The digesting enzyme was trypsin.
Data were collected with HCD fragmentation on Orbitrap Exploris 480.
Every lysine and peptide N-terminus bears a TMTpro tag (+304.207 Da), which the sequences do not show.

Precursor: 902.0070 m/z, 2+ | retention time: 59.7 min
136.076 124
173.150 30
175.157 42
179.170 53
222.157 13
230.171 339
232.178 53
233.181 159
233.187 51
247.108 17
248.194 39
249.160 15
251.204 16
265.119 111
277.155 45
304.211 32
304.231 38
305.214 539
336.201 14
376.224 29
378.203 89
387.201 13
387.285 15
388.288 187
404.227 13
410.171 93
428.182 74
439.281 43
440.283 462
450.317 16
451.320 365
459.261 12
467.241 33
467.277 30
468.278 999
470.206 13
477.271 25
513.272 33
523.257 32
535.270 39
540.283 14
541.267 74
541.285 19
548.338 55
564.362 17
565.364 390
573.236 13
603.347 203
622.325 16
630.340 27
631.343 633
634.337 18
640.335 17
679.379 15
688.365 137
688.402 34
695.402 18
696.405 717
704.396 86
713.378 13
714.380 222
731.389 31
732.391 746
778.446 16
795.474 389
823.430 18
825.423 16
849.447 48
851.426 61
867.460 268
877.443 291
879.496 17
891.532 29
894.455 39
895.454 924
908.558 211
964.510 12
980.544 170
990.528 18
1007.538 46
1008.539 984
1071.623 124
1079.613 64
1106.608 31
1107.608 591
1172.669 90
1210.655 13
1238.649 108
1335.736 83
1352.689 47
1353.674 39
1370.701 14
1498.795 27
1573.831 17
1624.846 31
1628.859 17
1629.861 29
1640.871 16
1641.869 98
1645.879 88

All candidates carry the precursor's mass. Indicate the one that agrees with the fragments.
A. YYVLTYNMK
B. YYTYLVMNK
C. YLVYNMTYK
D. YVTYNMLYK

Candidate B, YYTYLVMNK.

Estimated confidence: high, 99%
Fragment assignments:
mz,ion
136.076,Y immonium
247.108,internal YT-H2O
249.160,internal YL-CO
265.119,internal YT
277.155,internal YL
305.214,tag ion
376.224,internal YLV
378.203,internal TYL
410.171,internal YTY-H2O
428.182,internal YTY
440.283,a1
451.320,y1
468.278,b1
477.271,internal TYLV
541.267,internal YTYL
548.338,y2-NH3
565.364,y2
603.347,a2
631.343,b2
679.379,y3-NH3
696.405,y3
704.396,a3
714.380,b3-H2O
732.391,b3
778.446,y4-NH3
795.474,y4
867.460,a4
877.443,b4-H2O
891.532,y5-NH3
895.454,b4
908.558,y5
980.544,a5
990.528,b5-H2O
1008.539,b5
1071.623,y6
1079.613,a6
1107.608,b6
1172.669,y7
1210.655,a7
1238.649,b7
1335.736,y8
1352.689,b8